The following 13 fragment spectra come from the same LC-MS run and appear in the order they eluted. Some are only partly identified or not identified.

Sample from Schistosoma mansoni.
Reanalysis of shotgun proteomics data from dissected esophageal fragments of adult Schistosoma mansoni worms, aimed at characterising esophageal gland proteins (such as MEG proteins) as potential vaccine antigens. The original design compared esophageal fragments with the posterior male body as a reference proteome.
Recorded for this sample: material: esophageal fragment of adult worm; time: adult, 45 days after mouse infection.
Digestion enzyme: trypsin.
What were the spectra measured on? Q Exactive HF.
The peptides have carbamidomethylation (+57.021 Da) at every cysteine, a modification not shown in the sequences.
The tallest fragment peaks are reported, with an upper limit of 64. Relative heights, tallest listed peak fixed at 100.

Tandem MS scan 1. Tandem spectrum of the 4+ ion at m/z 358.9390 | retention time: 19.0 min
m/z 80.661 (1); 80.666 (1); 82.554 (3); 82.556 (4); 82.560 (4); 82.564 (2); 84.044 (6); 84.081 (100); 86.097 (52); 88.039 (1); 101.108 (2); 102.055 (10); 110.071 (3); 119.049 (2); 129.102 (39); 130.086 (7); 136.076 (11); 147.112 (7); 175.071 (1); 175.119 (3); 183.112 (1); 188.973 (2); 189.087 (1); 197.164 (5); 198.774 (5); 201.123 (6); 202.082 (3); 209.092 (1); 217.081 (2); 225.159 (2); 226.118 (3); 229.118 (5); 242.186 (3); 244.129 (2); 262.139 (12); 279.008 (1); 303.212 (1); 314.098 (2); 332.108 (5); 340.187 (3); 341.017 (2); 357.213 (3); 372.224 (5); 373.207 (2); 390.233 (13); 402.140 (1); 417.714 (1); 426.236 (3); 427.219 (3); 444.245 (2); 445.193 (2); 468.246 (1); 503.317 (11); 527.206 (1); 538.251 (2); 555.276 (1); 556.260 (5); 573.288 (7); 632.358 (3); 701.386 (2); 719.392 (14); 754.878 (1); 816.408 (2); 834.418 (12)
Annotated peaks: no ion series assigned
Matches: unassigned
Measured neutral mass: 1431.727 Da
A peptide near this m/z would explain some peaks: KLDSEIKDK [z=3] - y1+ 147.112, b2+ 242.186, y2+ 262.139, b3+ 357.213, y3+ 390.233, b4+ 444.245, y4+ 503.317, b5+ 573.288, y5+ 632.358, y6+ 719.392, y7+ 834.418

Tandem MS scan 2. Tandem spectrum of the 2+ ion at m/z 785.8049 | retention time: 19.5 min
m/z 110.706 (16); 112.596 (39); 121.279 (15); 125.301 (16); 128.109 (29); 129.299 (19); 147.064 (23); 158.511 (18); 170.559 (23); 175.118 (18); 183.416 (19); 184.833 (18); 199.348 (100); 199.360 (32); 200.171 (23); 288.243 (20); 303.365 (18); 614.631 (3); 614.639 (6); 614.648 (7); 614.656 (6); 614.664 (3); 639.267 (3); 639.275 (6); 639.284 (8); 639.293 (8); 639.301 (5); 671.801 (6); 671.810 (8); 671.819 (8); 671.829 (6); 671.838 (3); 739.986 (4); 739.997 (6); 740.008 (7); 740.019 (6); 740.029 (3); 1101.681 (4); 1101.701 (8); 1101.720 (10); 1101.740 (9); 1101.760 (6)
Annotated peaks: no ion series assigned
Matches: unassigned
Measured neutral mass: 1569.595 Da

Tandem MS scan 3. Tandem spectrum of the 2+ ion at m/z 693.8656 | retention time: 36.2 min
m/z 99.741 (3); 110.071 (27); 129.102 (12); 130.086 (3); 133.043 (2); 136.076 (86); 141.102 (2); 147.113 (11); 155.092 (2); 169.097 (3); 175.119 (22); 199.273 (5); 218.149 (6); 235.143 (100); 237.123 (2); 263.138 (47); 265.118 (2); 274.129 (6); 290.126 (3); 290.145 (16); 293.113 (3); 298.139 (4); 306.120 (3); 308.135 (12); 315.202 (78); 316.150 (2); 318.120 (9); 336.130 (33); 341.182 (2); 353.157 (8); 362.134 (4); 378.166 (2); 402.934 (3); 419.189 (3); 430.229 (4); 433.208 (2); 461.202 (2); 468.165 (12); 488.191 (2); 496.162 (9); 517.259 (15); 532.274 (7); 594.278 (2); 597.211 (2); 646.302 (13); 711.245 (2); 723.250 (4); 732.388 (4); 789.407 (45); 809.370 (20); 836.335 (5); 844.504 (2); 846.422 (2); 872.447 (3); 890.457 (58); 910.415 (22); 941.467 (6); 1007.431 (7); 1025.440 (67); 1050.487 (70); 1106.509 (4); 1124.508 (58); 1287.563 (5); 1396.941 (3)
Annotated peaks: no ion series assigned
Matches: unidentified
Measured neutral mass: 1385.717 Da
A peptide near this m/z would explain some peaks: VYVDTYESDPAK [z=2] - y1+ 147.113, y2+ 218.149, b2+ 263.138, y3+ 315.202, y4+ 430.229, y5+ 517.259, y6+ 646.302, y7+ 809.370, y8+ 910.415, y9+ 1025.440, y10+ 1124.508

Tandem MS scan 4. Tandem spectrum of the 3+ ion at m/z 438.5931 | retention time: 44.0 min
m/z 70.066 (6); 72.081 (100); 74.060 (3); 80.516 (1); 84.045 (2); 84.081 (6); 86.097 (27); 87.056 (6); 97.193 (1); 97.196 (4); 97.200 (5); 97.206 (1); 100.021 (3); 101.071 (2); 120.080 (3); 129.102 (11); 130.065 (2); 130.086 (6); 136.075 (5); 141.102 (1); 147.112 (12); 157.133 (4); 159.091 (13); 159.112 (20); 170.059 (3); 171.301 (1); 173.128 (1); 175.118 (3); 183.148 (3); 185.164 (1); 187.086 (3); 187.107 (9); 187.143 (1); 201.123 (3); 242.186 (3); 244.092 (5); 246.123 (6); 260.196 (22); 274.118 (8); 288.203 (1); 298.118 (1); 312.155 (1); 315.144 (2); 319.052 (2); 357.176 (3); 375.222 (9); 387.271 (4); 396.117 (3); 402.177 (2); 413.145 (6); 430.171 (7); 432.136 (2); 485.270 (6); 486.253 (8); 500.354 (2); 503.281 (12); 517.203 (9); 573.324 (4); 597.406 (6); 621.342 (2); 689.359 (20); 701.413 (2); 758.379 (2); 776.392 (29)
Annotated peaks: no ion series assigned
Matches: unidentified
Measured neutral mass: 1312.757 Da

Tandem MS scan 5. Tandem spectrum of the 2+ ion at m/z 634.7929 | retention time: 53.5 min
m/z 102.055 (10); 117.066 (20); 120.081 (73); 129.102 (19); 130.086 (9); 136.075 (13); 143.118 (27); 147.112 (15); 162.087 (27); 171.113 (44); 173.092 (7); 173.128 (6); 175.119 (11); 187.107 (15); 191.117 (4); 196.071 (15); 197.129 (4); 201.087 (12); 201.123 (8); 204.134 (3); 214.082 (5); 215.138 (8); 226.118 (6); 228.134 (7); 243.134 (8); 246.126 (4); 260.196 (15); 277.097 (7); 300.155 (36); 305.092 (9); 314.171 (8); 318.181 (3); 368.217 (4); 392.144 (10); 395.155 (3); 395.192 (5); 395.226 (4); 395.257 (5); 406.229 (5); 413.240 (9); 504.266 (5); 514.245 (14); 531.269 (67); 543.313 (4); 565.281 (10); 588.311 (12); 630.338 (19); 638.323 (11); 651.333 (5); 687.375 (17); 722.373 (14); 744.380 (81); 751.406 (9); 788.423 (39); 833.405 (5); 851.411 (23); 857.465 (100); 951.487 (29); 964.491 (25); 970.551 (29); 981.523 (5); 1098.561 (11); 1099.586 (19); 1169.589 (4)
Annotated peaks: no ion series assigned
Matches: unknown
Measured neutral mass: 1267.571 Da
A peptide near this m/z would explain some peaks: VAEILNVPQMR [z=2] - b2+ 171.113, y1+ 175.119, b3+ 300.155, b4+ 413.240, y4+ 531.269, y5+ 630.338, y6+ 744.380, y7+ 857.465, y8+ 970.551, y9+ 1099.586

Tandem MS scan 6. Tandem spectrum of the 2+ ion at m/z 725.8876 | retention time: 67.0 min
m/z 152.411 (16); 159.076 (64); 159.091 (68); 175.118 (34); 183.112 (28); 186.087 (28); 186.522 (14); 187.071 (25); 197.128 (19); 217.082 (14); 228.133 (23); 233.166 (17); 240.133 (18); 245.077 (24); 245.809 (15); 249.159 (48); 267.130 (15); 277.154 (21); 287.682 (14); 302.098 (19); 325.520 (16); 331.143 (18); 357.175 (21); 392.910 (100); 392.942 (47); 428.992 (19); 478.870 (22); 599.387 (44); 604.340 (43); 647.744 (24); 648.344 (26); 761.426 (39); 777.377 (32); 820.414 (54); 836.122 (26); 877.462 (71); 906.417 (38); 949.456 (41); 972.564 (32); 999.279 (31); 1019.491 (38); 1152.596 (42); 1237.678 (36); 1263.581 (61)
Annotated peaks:
y1+ +R 175.118
y5+ 648.344
y6+ +I 761.426
y9+ +YEV 1152.596
b2+ +AN 186.087
Matches: {"ANLYEVIFTPQR": "fair, 80%"}
Measured neutral mass: 1449.761 Da

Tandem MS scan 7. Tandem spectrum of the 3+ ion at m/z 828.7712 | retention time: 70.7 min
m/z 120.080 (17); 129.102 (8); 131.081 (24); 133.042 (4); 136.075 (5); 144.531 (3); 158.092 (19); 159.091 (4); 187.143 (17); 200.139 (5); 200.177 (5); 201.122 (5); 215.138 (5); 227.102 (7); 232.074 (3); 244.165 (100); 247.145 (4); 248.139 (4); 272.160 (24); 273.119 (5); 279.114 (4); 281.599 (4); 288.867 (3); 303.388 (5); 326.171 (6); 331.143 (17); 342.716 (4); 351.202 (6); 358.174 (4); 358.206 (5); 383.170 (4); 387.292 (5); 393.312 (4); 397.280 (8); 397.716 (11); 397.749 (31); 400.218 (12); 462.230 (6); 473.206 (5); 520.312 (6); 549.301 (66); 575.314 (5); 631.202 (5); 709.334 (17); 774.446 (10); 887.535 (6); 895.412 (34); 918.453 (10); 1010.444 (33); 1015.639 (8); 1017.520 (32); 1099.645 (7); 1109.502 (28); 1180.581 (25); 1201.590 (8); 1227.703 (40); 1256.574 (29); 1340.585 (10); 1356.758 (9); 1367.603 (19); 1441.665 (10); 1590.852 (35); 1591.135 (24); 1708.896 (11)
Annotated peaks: no ion series assigned
Matches: unidentified
Measured neutral mass: 2483.292 Da
A peptide near this m/z would explain some peaks: TLTCYVDDLITGER [z=2] - b2+ 215.138, y4+ 462.230, y5+ 575.314, y8+ 918.453, y9+ 1017.520, y10+ 1180.581, y12+ 1441.665

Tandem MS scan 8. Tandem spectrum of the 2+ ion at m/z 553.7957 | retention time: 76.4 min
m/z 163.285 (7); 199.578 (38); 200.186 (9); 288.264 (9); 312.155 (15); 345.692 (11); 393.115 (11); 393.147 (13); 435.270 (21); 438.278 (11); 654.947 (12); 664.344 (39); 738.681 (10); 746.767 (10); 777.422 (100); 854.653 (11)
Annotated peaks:
y3+ +LFR 435.270
y5+ +ND 664.344
y6+ +L 777.422
b3-H2O+ 312.155
Matches: {"DTILNDLFR": "good, 85%"}
Molecular formula: C49H79N13O16
Measured neutral mass: 1105.577 Da

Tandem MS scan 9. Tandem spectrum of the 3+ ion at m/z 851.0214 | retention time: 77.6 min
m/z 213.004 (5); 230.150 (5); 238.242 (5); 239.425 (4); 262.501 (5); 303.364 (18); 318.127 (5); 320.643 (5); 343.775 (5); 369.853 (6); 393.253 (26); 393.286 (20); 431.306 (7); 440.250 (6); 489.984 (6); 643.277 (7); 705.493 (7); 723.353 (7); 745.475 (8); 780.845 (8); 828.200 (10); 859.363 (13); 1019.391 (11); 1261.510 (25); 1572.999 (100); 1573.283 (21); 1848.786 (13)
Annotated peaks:
y6+ 859.363
y7+ +C 1019.391
y9+ +LE 1261.510
Matches: {"DDLNFDDDQVLLECYDEYNR": "tentative, 60%"}
Measured neutral mass: 2550.042 Da

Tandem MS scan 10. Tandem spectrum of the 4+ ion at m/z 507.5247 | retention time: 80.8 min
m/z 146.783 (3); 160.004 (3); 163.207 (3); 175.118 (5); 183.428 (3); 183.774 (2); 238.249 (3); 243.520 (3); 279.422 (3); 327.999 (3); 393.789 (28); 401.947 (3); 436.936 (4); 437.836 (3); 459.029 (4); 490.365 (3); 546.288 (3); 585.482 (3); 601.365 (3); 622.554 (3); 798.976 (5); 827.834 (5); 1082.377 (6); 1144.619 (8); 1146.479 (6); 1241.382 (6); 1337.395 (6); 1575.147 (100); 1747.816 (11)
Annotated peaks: no ion series assigned
Matches: not identified
Measured neutral mass: 2026.070 Da

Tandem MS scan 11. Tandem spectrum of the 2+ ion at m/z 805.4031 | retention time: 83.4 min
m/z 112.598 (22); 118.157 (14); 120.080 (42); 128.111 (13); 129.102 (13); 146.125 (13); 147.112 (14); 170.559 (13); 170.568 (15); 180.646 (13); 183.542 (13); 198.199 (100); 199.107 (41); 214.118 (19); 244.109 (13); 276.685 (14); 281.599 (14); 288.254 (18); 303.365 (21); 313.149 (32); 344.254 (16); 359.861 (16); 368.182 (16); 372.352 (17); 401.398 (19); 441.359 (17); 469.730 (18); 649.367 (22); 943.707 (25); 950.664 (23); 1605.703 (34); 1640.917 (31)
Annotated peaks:
y1+ +K 147.112
y5+ 649.367
b2+ +[+42.0106]-GV 199.107
b3+ +N 313.149
y1-H2O+ 129.102
imm. F 120.080
Matches: {"[+42.0106]-GVNLEGWYFNQIK": "tentative, 50%"}
Measured neutral mass: 1608.792 Da

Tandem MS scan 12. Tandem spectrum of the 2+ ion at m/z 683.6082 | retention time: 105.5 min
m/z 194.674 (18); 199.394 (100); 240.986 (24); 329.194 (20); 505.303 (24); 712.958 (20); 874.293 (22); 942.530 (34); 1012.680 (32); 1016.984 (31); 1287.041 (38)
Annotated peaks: no ion series assigned
Matches: unidentified
Measured neutral mass: 1365.202 Da

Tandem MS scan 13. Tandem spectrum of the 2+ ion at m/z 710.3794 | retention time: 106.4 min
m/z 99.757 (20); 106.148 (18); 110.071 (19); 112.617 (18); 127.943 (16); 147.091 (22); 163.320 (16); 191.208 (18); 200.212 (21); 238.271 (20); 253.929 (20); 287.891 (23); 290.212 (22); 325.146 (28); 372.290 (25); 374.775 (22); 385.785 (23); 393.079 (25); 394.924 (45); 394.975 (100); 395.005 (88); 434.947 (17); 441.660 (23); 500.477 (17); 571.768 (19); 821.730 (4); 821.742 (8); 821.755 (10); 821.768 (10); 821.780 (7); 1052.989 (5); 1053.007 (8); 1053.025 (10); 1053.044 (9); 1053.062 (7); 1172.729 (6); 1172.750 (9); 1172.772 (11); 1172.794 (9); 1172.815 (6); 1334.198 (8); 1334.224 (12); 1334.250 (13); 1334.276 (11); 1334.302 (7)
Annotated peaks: no ion series assigned
Matches: no reliable match
Measured neutral mass: 1418.744 Da